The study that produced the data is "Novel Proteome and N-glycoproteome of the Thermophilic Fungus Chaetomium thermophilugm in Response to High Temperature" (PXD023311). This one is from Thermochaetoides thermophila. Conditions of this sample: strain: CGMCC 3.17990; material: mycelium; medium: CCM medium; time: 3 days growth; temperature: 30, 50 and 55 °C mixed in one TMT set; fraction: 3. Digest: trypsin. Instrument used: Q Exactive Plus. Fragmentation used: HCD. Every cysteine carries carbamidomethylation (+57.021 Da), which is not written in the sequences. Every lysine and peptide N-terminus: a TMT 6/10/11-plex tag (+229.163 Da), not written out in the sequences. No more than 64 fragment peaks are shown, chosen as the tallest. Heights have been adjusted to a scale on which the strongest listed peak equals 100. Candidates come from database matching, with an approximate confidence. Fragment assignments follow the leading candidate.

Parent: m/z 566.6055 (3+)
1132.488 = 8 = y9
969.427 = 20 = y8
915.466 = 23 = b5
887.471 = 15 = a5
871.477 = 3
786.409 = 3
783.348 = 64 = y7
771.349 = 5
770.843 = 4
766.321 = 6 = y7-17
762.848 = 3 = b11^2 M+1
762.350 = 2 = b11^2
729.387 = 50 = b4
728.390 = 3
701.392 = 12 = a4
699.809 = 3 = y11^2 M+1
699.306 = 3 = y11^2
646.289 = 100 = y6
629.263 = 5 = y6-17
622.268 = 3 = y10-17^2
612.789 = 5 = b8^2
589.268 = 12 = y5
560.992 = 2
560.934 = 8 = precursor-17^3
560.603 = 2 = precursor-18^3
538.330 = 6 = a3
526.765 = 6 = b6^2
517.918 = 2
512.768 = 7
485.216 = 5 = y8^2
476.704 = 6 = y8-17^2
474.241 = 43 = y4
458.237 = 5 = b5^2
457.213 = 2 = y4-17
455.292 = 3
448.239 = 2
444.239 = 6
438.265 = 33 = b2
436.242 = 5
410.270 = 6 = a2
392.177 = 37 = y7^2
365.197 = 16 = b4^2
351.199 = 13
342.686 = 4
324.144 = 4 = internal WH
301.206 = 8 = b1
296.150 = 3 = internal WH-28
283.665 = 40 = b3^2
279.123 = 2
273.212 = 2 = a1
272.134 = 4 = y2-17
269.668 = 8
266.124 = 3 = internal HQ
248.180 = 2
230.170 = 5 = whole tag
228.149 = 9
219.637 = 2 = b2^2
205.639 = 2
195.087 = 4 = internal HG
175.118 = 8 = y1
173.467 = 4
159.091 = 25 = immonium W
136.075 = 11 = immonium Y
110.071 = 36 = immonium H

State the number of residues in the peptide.
It contains 12 residues.

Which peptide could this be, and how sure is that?
AHQYWHGDGQNR
Estimated probability: 0.99

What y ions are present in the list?
y1, y4, y5, y6, y7, y8, y9 and y11.

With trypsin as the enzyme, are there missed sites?
Missed cleavages: none.

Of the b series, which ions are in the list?
b1, b2, b3, b4, b5, b6, b8 and b11.

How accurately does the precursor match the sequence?
m/z calculated: 566.6080. Resulting error: -4.4 ppm.